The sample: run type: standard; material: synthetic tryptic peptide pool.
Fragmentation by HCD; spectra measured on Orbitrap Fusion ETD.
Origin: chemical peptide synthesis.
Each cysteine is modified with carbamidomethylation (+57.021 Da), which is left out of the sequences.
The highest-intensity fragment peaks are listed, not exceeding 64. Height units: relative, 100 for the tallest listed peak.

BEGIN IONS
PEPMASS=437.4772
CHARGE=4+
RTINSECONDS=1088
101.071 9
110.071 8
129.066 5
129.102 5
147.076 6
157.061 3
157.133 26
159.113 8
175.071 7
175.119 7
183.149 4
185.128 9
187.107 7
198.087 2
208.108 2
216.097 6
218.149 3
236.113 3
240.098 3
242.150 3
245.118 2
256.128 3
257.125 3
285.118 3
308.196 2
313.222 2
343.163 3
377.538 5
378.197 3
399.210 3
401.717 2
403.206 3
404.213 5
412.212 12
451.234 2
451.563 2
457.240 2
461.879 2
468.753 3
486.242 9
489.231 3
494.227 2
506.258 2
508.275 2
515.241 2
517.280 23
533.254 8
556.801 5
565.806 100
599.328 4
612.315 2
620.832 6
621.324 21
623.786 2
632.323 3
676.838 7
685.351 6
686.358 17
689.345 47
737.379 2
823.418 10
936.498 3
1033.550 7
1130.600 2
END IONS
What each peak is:
101.071	immonium Q
110.071	immonium H
147.076	SS-28 internal
157.061	SS-18 internal
159.113	a2
175.071	SS internal
175.119	y1
187.107	b2
198.087	SQ-18 internal
216.097	SQ internal
256.128	b3-18
257.125	QQ internal
308.196	PPL internal
343.163	b4-18
377.538	y10^3
399.210	y3
403.206	y7-18^2
412.212	y7^2
451.234	QQPP internal
468.753	y8^2
486.242	y4
489.231	b5
508.275	y9-18^2
517.280	y9^2
556.801	y10-18^2
565.806	y10^2
599.328	y5
620.832	y11-18^2
621.324	y11-17^2
685.351	y12-17^2
686.358	y6
737.379	y13^2
823.418	y7
936.498	y8
1033.550	y9
1130.600	y10
Leading candidate: VSSSQQPPLHSLSSHR (prob. 99%)
Modifications: none
Molecular formula: C73H119N25O25
Monoisotopic mass: 1745.8809 Da
Mass error: -0.7 ppm
Explained intensity: 66%
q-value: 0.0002
Neutral mass: 1745.880 Da
Order taken from the database: V1-S2, S4-Q5, S14-H15